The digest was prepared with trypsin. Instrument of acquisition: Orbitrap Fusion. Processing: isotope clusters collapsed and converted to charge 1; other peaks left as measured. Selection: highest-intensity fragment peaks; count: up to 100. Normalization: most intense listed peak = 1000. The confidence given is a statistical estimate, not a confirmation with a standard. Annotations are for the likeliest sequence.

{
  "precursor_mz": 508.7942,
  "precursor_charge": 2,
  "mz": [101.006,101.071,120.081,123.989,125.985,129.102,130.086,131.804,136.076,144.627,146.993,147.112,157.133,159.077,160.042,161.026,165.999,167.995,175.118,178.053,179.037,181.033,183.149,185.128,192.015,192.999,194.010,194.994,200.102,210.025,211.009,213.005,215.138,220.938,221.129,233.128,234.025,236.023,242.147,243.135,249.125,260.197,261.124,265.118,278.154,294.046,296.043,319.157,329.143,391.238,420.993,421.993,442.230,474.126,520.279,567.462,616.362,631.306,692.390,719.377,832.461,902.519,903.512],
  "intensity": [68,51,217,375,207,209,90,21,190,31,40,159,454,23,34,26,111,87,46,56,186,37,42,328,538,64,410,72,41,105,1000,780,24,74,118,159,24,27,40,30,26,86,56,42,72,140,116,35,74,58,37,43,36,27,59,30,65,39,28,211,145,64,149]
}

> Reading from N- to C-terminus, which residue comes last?
K = lysine.

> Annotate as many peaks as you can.
147.112 (y1) | 278.154 (y2) | 391.238 (y3) | 520.279 (y4) | 719.377 (y6) | 832.461 (y7) | 185.128 (b2) | 129.102 (y1-H2O) | 130.086 (y1-NH3) | 261.124 (y2-NH3) | 157.133 (a2) | 442.230 (internal LAQE) | 101.071 (Imm-Q)

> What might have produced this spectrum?
LALAQELMK
Conf.: 99%
Alternative assignments: none in contention

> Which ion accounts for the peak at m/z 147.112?
Ion: y1. m/z: 147.112. Corresponds to the last residue (K), charge 1+.

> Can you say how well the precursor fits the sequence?
The calculated m/z is 508.7941, so the error is +0.2 ppm.